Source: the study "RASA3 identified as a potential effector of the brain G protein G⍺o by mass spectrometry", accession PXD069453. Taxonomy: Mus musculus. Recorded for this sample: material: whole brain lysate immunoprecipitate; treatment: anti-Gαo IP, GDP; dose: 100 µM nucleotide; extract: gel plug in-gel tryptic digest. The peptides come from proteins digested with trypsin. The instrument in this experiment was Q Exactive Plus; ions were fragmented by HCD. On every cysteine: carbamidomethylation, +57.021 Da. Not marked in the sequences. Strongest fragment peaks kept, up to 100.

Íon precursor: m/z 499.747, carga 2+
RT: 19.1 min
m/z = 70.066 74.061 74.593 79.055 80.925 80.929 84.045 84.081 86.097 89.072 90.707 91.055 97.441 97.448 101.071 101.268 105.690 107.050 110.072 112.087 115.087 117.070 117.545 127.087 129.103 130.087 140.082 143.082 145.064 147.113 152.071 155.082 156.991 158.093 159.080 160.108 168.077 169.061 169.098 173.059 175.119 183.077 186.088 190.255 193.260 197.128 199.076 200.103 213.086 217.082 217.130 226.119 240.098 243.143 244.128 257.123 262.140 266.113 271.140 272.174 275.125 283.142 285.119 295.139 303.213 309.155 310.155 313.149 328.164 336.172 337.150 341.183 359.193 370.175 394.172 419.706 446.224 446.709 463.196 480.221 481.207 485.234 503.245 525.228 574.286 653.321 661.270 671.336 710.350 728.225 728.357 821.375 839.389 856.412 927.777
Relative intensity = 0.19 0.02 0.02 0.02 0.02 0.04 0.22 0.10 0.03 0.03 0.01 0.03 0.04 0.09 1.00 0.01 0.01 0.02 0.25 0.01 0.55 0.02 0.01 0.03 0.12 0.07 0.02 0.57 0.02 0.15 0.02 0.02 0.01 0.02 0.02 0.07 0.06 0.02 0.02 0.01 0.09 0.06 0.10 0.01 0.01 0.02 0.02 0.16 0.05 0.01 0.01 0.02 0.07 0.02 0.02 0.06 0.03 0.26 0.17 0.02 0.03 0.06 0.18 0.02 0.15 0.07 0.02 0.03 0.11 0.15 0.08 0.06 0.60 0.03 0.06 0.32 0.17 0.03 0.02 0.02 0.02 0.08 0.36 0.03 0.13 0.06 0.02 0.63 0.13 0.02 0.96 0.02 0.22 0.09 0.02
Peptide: AAQGPAGSPDK (prob. 99%)
Monoisotopic mass: 997.4829 Da | Intensity explained: 78% | Bond coverage: 9 of 10 | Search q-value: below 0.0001 | Taxon: Mus musculus | Observed mass: 997.479 Da
Fragment assignments: 147.113 (y1), 262.140 (y2), 359.193 (y3), 446.224 (y4), 503.245 (y5), 574.286 (y6), 671.336 (y7), 336.172 (y7(2+)), 728.357 (y8), 856.412 (y9), 143.082 (b2), 271.140 (b3), 328.164 (b4), 129.103 (y1-18), 130.087 (y1-17), 244.128 (y2-18), 341.183 (y3-18), 485.234 (y5-18), 653.321 (y7-18), 710.350 (y8-18), 839.389 (y9-17), 419.706 (y9-18(2+)), 310.155 (b4-18), 115.087 (a2), 243.143 (a3), 127.087 (int. GP-28), 155.082 (int. GP), 158.093 (int. QG-28), 169.098 (int. PA), 186.088 (int. QG), 200.103 (int. AQ), 213.086 (int. PD), 226.119 (int. GPA), 257.123 (int. AQG), 283.142 (int. QGP), 313.149 (int. PAGS), 525.228 (int. PAGSPD), 70.066 (imm P), 84.045 (imm Q-17), 84.081 (imm K-17), 101.071 (imm Q)